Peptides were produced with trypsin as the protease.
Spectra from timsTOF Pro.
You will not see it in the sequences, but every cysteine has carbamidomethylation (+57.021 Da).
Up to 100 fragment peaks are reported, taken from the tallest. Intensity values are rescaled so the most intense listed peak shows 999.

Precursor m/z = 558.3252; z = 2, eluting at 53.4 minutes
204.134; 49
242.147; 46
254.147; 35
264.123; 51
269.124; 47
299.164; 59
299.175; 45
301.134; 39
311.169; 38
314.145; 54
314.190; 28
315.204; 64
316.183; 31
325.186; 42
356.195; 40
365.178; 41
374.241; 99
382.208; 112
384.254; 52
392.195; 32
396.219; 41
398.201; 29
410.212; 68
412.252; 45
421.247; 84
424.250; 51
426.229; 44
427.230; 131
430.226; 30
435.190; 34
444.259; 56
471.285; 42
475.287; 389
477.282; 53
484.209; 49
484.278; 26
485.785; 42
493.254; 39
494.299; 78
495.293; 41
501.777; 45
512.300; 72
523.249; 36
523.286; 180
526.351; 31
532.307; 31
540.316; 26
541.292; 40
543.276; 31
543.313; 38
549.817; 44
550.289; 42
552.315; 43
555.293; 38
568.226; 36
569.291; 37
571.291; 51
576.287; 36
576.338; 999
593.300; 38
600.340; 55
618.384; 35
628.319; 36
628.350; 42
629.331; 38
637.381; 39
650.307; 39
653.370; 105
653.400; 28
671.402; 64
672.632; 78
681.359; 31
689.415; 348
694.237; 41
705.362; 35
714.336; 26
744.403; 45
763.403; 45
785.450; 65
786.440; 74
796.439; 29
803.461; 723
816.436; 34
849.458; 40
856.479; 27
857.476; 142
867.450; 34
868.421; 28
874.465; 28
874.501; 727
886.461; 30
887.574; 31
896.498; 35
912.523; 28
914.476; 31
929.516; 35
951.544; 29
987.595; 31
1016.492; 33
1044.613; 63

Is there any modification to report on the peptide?
No.

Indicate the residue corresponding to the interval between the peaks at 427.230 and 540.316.
A difference of 113.086 is observed; it matches leucine or isoleucine (L/I), residue mass 113.084.

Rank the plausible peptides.
AGLANITTGLGK (0.99)

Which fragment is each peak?
y2 = 204.134 | b3 = 242.147 | internal-LAN = 299.175 | internal-GLAN = 356.195 | y4 = 374.241 | b5-NH3 = 410.212 | b5 = 427.230 | y5 = 475.287 | y10-NH3²⁺ = 485.785 | y10²⁺ = 494.299 | b6-NH3 = 523.286 | b6 = 540.316 | p-NH3²⁺ = 549.817 | y6 = 576.338 | y7-H2O = 671.402 | y7 = 689.415 | y8-H2O = 785.450 | y8-NH3 = 786.440 | y8 = 803.461 | y9-H2O = 856.479 | y9-NH3 = 857.476 | y9 = 874.501 | b10 = 912.523 | b11-H2O = 951.544 | y10 = 987.595 | y11 = 1044.613

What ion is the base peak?
Ion: y6. m/z: 576.338. Corresponds to the last 6 residues (TTGLGK), charge 1+.

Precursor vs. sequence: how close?
m/z calculated: 558.3246. Resulting error: +1.1 ppm.

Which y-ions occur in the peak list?
y2, y4, y5, y6, y7, y8, y9, y10 and y11.